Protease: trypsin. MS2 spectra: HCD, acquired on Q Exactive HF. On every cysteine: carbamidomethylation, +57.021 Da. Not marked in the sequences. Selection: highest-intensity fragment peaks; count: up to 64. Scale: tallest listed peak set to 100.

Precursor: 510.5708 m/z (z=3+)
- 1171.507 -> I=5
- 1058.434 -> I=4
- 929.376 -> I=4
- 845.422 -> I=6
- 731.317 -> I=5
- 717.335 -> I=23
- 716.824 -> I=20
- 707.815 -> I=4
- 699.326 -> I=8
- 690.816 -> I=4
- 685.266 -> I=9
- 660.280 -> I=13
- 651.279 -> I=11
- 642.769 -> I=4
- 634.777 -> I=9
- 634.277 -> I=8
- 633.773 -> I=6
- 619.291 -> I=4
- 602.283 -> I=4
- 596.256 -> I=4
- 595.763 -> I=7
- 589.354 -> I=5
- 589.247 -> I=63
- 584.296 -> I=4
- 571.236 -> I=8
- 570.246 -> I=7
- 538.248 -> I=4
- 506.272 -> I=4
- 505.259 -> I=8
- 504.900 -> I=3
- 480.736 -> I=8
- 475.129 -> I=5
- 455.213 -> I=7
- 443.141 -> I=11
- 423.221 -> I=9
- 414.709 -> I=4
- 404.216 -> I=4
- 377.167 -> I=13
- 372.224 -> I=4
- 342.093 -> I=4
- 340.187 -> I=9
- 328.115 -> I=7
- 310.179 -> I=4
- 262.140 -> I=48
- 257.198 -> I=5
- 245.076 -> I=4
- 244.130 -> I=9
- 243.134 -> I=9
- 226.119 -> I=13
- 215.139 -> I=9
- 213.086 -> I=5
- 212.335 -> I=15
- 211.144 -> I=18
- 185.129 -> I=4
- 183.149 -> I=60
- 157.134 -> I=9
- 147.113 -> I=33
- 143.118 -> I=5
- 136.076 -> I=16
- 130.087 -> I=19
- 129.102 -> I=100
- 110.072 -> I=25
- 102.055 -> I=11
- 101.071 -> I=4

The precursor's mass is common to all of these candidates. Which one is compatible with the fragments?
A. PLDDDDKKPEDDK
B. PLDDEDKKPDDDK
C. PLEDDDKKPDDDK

Answer: C
Ion types: b and y; matched: 7 for A, 14 for B and 16 for C.

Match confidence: high, 99%
Peak identities: [(129.10, "y1-H2O"), (589.25, "y5"), (183.15, "a2"), (262.14, "y2"), (147.11, "y1"), (717.34, "y6"), (716.82, "y12 2+"), (130.09, "y1-NH3"), (211.14, "b2"), (377.17, "y3"), (660.28, "y11 2+"), (443.14, "internal PDDD"), (102.06, "imm. E"), (651.28, "y11-H2O 2+"), (243.13, "internal LE"), (215.14, "internal LE-CO"), (423.22, "y7 2+"), (340.19, "b3"), (244.13, "y2-H2O"), (685.27, "b6"), (699.33, "y6-H2O"), (480.74, "y8 2+"), (571.24, "y5-H2O"), (595.76, "y10 2+"), (328.12, "internal PDD"), (455.21, "b4"), (570.25, "b5"), (257.20, "internal KK"), (475.13, "internal EDDD"), (213.09, "internal PD"), (372.22, "internal DKK"), (414.71, "y7-NH3 2+"), (538.25, "y9 2+"), (707.82, "y12-H2O 2+"), (245.08, "internal ED"), (504.90, "prec-NH3 3+")]